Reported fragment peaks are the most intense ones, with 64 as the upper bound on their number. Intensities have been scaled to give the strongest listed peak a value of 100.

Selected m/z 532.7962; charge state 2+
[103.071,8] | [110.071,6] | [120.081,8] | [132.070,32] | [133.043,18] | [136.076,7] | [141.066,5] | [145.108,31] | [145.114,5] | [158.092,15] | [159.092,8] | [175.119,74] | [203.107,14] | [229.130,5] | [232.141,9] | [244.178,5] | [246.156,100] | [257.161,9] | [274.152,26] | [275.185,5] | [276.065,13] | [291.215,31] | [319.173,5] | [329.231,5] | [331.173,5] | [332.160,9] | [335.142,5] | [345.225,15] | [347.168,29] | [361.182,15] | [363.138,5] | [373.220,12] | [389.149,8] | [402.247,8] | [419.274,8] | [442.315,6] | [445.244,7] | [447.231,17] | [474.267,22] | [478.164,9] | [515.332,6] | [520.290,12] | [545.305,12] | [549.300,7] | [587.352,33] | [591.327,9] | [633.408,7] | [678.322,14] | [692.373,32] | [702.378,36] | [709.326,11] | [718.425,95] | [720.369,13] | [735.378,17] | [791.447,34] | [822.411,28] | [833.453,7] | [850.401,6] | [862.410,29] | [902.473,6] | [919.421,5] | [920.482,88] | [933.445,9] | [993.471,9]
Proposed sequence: [iTRAQ4plex]-EVFAEAVR
Match probability: 0.99
Mass error: -0.5 ppm; Share of listed intensity explained: 37%; Backbone bonds with an ion: 6 of 7; From protein: Rho-related GTP-binding protein RhoG (Rhog, P84096); Location: 167-174; Precursor neutral mass: 1063.578 Da; Stretches of unproven order: A6-V7
Interpreted peaks:
175.119: y1
345.225: y3
474.267: y4
545.305: y5
692.373: y6
791.447: y7
274.152: b1
373.220: b2
520.290: b3
591.327: b4
720.369: b5
158.092: y1-NH3
257.161: y2-NH3
246.156: a1
120.081: F immonium
145.108: cleaved tag

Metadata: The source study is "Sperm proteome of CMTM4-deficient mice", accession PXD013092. The sample comes from Mus musculus. The sample: material: sperm; itraq mix: Cmtm4 knockout and wild type. Cleaved with trypsin. Which instrument? Q Exactive.